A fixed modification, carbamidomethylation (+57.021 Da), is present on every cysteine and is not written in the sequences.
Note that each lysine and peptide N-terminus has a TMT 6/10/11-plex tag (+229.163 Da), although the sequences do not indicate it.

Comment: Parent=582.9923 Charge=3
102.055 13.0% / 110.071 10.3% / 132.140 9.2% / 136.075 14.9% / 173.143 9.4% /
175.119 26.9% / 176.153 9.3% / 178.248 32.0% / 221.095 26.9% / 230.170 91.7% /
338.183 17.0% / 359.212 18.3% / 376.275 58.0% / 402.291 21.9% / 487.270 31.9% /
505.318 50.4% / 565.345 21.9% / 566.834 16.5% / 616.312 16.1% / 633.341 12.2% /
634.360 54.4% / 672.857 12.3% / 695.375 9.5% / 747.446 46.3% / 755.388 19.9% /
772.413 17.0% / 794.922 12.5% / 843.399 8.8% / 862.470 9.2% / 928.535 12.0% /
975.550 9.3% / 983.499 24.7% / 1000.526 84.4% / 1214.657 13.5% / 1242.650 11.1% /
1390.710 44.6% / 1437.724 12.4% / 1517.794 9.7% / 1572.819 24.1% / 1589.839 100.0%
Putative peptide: EQERLDIEEK - 0.99
Protein's organism: Homo sapiens | Precursor neutral mass: 1745.955 Da
Explained peaks: Imm-E (102.055); tag ion (230.170); b1 (359.212); y1 (376.275); b2 (487.270); y2 (505.318); b3 (616.312); y3 (634.360); y4 (747.446); b4-NH3 (755.388); b4 (772.413); y5 (862.470); y6 (975.550); b6-NH3 (983.499); b6 (1000.526); a8 (1214.657); b8 (1242.650)

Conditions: The material is from Homo sapiens. Experimental condition: material: secretome (cell culture supernatant). Protein digestion was performed with trypsin. The instrument used was Q Exactive.